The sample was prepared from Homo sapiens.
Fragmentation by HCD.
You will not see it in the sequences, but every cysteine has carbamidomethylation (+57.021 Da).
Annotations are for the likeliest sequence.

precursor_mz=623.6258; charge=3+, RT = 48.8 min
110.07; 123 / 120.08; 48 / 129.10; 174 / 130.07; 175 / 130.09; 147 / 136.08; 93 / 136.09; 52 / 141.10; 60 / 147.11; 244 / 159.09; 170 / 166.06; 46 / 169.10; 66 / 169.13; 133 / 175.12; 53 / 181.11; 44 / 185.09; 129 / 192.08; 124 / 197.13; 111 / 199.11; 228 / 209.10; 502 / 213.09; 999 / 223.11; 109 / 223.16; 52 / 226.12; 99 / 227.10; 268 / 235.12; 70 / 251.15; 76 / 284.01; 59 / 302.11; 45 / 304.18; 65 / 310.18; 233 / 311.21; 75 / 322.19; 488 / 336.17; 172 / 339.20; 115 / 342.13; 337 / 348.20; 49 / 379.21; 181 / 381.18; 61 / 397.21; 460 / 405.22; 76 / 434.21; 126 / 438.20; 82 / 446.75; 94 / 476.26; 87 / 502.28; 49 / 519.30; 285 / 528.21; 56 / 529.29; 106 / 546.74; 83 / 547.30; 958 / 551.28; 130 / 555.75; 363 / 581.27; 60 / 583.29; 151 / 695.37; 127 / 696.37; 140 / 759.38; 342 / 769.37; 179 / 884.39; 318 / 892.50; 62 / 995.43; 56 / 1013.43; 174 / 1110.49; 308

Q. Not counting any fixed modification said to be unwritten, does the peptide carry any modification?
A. No.

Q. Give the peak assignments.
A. 147.11 [y1]; 310.18 [y2]; 397.21 [y3]; 199.11 [y3^2]; 583.29 [y4]; 769.37 [y5]; 884.39 [y6]; 1013.43 [y7]; 1110.49 [y8]; 555.75 [y8^2]; 209.10 [b2]; 322.19 [b3]; 379.21 [b4]; 476.26 [b5]; 547.30 [b6]; 759.38 [b8]; 129.10 [y1-H2O]; 130.09 [y1-NH3]; 995.43 [y7-H2O]; 546.74 [y8-H2O^2]; 304.18 [b3-H2O]; 529.29 [b6-H2O]; 181.11 [a2]; 519.30 [a6]; 141.10 [int(PA-CO)]; 169.10 [int(PA)]; 185.09 [int(PD-CO)]; 213.09 [int(PD)]; 223.16 [int(HI-CO)]; 226.12 [int(GPA)]; 227.10 [int(PE)]; 251.15 [int(HI)]; 302.11 [int(DW)]; 339.20 [int(IGPA)]; 342.13 [int(DPE)]; 381.18 [int(PAPD)]; 405.22 [int(HIGP)]; 528.21 [int(PEDW)]; 110.07 [imm H]; 136.08 [imm Y]; 159.09 [imm W]

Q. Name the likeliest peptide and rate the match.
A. AHIGPAPDPEDWWSYK 99%

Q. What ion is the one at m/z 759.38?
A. m/z 759.38: b8, the first 8 residues (AHIGPAPD), charge 1+.

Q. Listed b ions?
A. b2, b3, b4, b5, b6 and b8.

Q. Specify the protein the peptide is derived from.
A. Carbonic anhydrase-related protein 11 (CA11, O75493), residues 23 to 38.